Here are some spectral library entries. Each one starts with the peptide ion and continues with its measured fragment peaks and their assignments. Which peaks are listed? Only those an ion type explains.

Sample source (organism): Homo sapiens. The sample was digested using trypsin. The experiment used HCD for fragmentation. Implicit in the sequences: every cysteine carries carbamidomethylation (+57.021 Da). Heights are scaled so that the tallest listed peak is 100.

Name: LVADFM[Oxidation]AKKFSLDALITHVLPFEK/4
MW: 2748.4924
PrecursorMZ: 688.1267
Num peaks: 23
102.054 5 imm. E
110.070 5 imm. H
120.080 8 imm. F
129.102 12 y1-H2O
130.085 3 y1-NH3
147.112 14 y1
185.165 100 a2
213.159 34 b2
276.154 6 y2
334.139 3 int ADF
399.223 5 b4
435.248 7 y7^2
485.774 6 y8^2
520.275 18 y4
542.321 4 y9^2
633.365 10 y5
777.413 7 b14^2
784.436 7 y20^3
846.454 64 y22^3
879.476 14 y23^3
929.545 4 y16^2
970.539 19 y8
1196.688 8 y10
How sure: 0.99

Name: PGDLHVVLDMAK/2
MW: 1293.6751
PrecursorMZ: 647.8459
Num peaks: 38
129.103 27 y1-H2O
130.087 15 y1-NH3
147.113 50 y1
155.081 4 b2
200.141 4 y2-H2O
218.150 43 y2
237.134 2 int HV
251.151 8 int LH
270.109 78 b3
336.205 2 int HVV
349.191 97 y3
355.198 46 a4
383.193 58 b4
456.751 13 y8^2
464.217 26 y4
473.757 16 b9^2
492.259 22 a5
513.296 42 y9^2
520.252 86 b5
530.265 3 b10-H2O^2
539.270 18 b10^2
570.809 23 y10^2
574.797 5 b11^2
577.301 38 y5
591.324 11 a6
599.319 46 y11^2
619.322 80 b6
638.842 51 precursor-H2O^2
676.371 89 y6
718.392 34 b7
775.440 90 y7
831.480 26 b8
912.499 100 y8
946.501 84 b9
1025.584 23 y9
1077.552 24 b10
1148.581 46 b11
1197.635 11 y11
How sure: 0.99

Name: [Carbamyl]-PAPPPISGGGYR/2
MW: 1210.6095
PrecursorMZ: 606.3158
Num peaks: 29
112.087 3 imm. R-NH3
113.071 51 a1
136.076 22 imm. Y
141.066 61 b1
141.102 3 int AP-CO
158.092 4 y1-NH3
167.118 11 int PP-CO
169.097 3 int AP
175.119 23 y1
183.149 36 int PI-CO
184.108 12 a2
195.113 11 int PP
211.144 14 int PI
212.103 36 b2
308.197 7 int PPI
309.157 3 b3
355.196 3 int PISG
395.230 4 int PPIS
405.247 4 int PPPI
509.246 7 y5
596.279 42 y6
709.363 20 y7
789.384 5 y8-NH3
806.417 100 y8
886.446 10 y9-NH3
903.469 78 y9
983.502 5 y10-NH3
1000.521 46 y10
1071.551 4 y11
How sure: 0.99

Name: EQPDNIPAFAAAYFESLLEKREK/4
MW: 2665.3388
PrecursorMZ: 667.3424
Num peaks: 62
120.081 63 imm. F
136.076 16 imm. Y
141.102 24 int PA-CO
143.082 4 int AA
169.097 35 int PA
185.092 5 int PD-CO
191.118 11 int AF-CO
213.087 19 int PD
214.119 4 int AAA
219.113 10 int AF
240.098 29 b2-H2O
241.081 5 b2-NH3
258.109 12 b2
277.118 5 int FE
290.150 12 int AFA
316.166 19 int PAF
327.130 100 int PDN
361.187 4 int AFAA
377.182 7 int AAAY
387.203 12 int PAFA
432.259 16 y3
440.216 24 int PDNI
458.238 7 int PAFAA
501.800 5 y8^2
529.279 8 int PAFAAA
560.352 28 y4
566.221 14 b5-H2O
566.323 5 y9^2
584.232 27 b5
608.303 10 int PDNIPA
639.855 18 y10^2
657.347 14 y17^3
679.305 45 b6-H2O
689.394 18 y5
697.316 38 b6
721.388 29 y11^2
756.907 30 y12^2
757.408 33 y12^2 iso1
783.420 5 y13-H2O^2
783.920 5 y13-NH3^2
792.426 41 y13^2
802.480 17 y6
819.435 5 y14-NH3^2
827.943 30 y14^2
828.445 37 y14^2 iso1
865.409 11 b8
892.476 4 y15-H2O^2
901.480 36 y15^2
901.979 52 y15^2 iso1
915.567 8 y7
936.996 21 y16^2
937.498 30 y16^2 iso1
976.521 4 y17-H2O^2
977.019 8 y17-NH3^2
985.525 61 y17^2
986.025 85 y17^2 iso1
1002.593 27 y8
1113.622 4 y9-H2O
1131.635 16 y9
1278.706 14 y10
1441.770 12 y11
1512.817 5 y12
How sure: 0.99